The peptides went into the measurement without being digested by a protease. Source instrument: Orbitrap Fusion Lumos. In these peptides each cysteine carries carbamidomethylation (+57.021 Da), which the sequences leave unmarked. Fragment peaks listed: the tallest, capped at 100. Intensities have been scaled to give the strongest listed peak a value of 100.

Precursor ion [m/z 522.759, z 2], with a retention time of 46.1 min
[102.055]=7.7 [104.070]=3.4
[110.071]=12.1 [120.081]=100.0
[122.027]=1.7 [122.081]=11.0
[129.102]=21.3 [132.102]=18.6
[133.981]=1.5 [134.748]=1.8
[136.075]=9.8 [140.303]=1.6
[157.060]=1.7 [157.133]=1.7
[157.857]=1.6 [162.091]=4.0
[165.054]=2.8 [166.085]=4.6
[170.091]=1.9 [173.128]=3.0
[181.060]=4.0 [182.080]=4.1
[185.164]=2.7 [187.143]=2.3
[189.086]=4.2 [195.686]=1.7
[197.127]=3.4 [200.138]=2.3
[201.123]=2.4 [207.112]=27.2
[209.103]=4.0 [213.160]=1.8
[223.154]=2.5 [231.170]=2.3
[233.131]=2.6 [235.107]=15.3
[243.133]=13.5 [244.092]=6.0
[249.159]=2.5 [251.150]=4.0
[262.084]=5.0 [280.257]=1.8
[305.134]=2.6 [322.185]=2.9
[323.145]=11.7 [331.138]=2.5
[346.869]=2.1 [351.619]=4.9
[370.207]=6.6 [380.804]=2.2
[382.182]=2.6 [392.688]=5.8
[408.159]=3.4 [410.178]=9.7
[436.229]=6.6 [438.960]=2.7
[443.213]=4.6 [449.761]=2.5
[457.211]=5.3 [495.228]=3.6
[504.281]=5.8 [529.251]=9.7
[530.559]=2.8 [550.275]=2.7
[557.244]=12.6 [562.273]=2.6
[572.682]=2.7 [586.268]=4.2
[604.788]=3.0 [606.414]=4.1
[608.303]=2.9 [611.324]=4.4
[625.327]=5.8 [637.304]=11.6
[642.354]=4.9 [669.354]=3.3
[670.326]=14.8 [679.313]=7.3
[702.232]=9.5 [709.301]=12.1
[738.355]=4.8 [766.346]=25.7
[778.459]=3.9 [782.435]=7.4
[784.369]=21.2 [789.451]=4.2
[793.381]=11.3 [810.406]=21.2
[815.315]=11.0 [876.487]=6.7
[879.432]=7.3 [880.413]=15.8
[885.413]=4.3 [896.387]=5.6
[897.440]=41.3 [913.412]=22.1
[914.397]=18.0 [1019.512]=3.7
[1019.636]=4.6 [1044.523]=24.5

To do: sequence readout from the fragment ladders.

The precursor ion at m/z 522.759 carries charge 2+, so its neutral mass is 1043.503 Da.

Stepping through the y ions from the C-terminus, beginning from water plus a proton (19.018):
y1 132.102: +113.084 = L/I
y(n) 625.327: +493.225 = a gap (residues unknown)
y(n) 810.406: +185.079 = a gap that fits A + N, or G + Q (order open)
y(n) 897.440: +87.034 = S
Subtracting the last y ion from MH+: 147.07 = F

b series, reading in from the N-terminus, initial value a proton (1.007):
b2 235.107: +234.100 = a gap that fits A + Y, or F + S, or H + P (order open)
b(n) 557.244: +322.137 = a gap (residues unknown)
b(n) 670.326: +113.082 = L/I
b(n) 784.369: +114.043 = N
b(n) 913.412: +129.043 = E
What remains between the final b ion and the whole peptide (MH+, less water)? 113.09 = L/I

From b 557.244, y 625.327 and the neutral mass: 137.05 = H

Result: FS[gap 185.079]HLNEL, incomplete where a mass is shown. L stands for leucine or isoleucine, which have the same mass.

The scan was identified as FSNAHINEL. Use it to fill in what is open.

185.079: NA, 185.080 by calculation
The peptide's calculated mass is 1043.504 Da.

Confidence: high, 99%
Peaks accounted for: 102.055 -> imm E; 110.071 -> imm H; 120.081 -> imm F; 132.102 -> y1; 207.112 -> a2; 209.103 -> int. AH; 223.154 -> int. HI-28; 235.107 -> b2; 243.133 -> y2-18; 244.092 -> int. NE; 251.150 -> int. HI; 322.185 -> int. AHI; 323.145 -> int. NAH; 331.138 -> b3-18; 392.688 -> b7^2+; 410.178 -> int. SNAH; 436.229 -> int. NAHI; 457.211 -> b8^2+; 529.251 -> a5; 557.244 -> b5; 608.303 -> y5-17; 625.327 -> y5; 670.326 -> b6; 784.369 -> b7; 793.381 -> y7-17; 810.406 -> y7; 879.432 -> y8-18; 880.413 -> y8-17; 885.413 -> a8; 896.387 -> b8-17; 897.440 -> y8; 913.412 -> b8